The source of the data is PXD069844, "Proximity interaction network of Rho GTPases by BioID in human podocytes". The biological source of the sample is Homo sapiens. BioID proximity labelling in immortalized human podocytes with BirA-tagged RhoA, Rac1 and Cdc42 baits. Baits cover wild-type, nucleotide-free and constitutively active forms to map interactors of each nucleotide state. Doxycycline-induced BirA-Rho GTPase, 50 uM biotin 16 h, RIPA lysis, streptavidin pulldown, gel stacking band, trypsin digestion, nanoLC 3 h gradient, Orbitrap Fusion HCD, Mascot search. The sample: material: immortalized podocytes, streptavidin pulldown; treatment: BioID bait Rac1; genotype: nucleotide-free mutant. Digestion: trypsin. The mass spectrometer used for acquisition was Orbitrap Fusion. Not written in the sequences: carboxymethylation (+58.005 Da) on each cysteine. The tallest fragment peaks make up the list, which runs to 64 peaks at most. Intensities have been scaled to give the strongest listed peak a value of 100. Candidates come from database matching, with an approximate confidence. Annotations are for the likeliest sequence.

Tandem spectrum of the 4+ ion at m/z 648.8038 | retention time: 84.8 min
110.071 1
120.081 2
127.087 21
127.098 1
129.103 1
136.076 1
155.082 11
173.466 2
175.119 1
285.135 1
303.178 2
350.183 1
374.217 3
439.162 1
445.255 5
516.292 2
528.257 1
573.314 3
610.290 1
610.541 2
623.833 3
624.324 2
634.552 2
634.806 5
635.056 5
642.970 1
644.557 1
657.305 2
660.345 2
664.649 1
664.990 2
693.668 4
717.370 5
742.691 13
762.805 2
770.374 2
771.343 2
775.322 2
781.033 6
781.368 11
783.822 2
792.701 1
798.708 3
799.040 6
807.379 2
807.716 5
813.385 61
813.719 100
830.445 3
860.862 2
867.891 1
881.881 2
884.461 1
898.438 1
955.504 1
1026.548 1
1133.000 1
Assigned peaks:
175.119 → y1 +R
303.178 → y3 +AG
374.217 → y4 +A
445.255 → y5 +A
516.292 → y6 +A
573.314 → y7 +G
660.345 → y8 +S
717.370 → y9 +G
830.445 → y10 +L
884.461 → y18++
664.649 → y20+++ +SD[Cation:Na]
693.668 → y21+++ +S
742.691 → y22+++ +F
781.033 → y23+++ +D
813.385 → y24+++ +P
610.290 → y24++++
634.552 → y25++++ +P
155.082 → b2 +GP
783.822 → b14++
881.881 → b16++ +PV
350.183 → y9-H2O++
775.322 → b14-NH3++
127.087 → a2
644.557 → precursor-NH3++++
120.081 → F immonium
610.541 → y24++++ M+1
634.806 → y25++++ M+1
635.056 → y25++++ M+2
781.368 → y23+++ M+1
813.719 → y24+++ M+1
Best candidate: GPPDFSSDEEREPTPVLGSGAAAAGR + a sodium ion in place of a proton (+21.982 Da) (site open)
Certainty: 90%
From protein: Lamina-associated polypeptide 2, isoform alpha (TMPO, P42166)